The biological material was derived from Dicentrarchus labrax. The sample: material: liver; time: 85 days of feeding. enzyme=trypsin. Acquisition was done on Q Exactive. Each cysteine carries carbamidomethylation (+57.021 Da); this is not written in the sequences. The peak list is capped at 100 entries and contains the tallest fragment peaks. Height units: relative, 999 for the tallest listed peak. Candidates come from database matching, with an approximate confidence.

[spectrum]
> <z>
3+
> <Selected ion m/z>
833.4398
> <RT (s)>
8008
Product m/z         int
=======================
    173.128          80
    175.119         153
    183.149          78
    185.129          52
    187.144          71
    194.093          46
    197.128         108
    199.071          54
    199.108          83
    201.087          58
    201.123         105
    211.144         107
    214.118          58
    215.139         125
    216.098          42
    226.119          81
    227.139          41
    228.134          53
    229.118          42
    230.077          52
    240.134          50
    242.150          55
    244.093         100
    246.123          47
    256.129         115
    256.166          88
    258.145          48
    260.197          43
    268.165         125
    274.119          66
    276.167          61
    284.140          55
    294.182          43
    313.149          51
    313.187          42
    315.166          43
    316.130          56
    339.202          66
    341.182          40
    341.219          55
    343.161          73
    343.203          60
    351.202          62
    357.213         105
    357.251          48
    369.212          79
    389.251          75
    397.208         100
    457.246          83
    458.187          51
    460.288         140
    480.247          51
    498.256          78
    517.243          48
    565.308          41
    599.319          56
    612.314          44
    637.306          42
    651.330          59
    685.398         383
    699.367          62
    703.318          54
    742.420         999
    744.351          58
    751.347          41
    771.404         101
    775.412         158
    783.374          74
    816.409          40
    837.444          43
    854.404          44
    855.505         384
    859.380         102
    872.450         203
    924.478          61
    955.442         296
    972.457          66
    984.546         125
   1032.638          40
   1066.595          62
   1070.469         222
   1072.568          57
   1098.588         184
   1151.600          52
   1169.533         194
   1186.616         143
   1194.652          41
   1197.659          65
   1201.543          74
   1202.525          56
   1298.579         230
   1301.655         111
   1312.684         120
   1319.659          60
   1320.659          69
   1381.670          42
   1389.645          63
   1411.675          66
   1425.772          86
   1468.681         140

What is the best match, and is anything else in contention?
AAITSWWEKIDVNEIGPQALTR
Conf.: near certain

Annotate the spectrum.
742.420 (y7); 855.505 (y8); 685.398 (y6); 1098.588 (y10); 175.119 (y1); 1186.616 (b10); 460.288 (y4); 268.165 (int(IGP)); 984.546 (y9); 1312.684 (y12); 1301.655 (b11); 357.213 (b4); 397.208 (int(EIGP)); 256.166 (b3); 1425.772 (y13); 389.251 (y3); 343.161 (int(VNE)); 339.202 (b4-H2O); 1197.659 (y11); 276.167 (y2); 343.203 (y6²⁺); 651.330 (b11²⁺); 458.187 (int(DVNE)); 612.314 (b6-H2O); 313.187 (int(QAL)); 816.409 (b7)
Probably co-isolated: AM[Oxidation]FHQLDINDLNSITTAAAYFK (3+), giving 294.182 (y2); 457.246 (y3); 599.319 (y5); 744.351 (b6); 771.404 (y7); 859.380 (b7); 872.450 (y8); 972.457 (b8); 1072.568 (y10)